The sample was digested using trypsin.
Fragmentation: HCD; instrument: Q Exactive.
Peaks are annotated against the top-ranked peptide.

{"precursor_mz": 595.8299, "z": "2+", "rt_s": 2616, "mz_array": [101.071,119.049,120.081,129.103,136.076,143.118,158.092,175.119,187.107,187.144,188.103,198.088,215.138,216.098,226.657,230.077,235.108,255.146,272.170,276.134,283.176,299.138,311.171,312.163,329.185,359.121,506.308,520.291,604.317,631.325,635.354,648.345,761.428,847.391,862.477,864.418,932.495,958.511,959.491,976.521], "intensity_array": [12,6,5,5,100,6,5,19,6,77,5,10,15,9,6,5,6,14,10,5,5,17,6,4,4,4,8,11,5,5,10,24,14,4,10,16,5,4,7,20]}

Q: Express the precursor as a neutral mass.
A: Using (m/z − 1.00728) × 2, the mass is 1189.645 Da.

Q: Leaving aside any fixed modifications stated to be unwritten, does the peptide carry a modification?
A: No.

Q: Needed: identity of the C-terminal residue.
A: Arginine (R)

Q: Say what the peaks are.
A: 175.119 [y1], 272.170 [y2], 520.291 [y4], 648.345 [y5], 761.428 [y6], 862.477 [y7], 976.521 [y8], 215.138 [b2], 329.185 [b3], 158.092 [y1-NH3], 255.146 [y2-NH3], 631.325 [y5-NH3], 958.511 [y8-H2O], 959.491 [y8-NH3], 311.171 [b3-H2O], 187.144 [a2], 188.103 [int. NT-CO], 198.088 [int. NT-H2O], 216.098 [int. NT], 276.134 [int. QF], 101.071 [imm Q], 120.081 [imm F]

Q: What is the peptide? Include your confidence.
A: TLNTIQFTPR
Match confidence: 99%

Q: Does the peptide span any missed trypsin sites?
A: Count: 0.

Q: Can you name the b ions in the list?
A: b2 and b3.